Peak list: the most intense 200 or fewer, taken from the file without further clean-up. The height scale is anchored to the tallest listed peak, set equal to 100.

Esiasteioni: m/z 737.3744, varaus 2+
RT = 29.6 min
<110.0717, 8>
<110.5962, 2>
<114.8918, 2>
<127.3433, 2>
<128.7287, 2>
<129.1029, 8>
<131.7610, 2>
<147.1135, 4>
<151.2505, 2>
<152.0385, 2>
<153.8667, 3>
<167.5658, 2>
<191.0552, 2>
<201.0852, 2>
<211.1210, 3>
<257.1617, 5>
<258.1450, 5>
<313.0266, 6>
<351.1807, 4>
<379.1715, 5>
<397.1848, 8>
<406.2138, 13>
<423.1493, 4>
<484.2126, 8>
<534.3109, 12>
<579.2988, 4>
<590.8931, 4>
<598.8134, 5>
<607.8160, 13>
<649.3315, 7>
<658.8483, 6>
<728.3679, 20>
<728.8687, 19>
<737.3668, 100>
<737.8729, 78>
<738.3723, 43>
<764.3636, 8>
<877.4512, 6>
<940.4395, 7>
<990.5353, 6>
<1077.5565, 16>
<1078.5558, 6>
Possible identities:
1. GTTHSLLDDKMQK (very high)
PTMs: none
Protein match: Regulator of G-protein signaling 1 (RGS1, Q08116)
Residues: 28-40
Order not fixed by the main ion series: G1-T3, M11-Q12
Peak identities: 110.0717: immonium H; 129.1029: y1-H2O; 147.1135: y1; 257.1617: y2-H2O; 258.1450: y2-NH3; 379.1715: b4-H2O; 397.1848: b4; 406.2138: y3; 484.2126: b5; 534.3109: y4; 579.2988: b6-H2O; 598.8134: y10-H2O++; 607.8160: y10++; 649.3315: y5; 728.3679: precursor-H2O++; 728.8687: precursor-H2O++ iso1; 764.3636: y6; 877.4512: y7; 940.4395: b9; 990.5353: y8; 1077.5565: y9; 1078.5558: y9 iso1

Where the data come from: Sample from Homo sapiens. Protease used: trypsin. Which fragmentation method? HCD.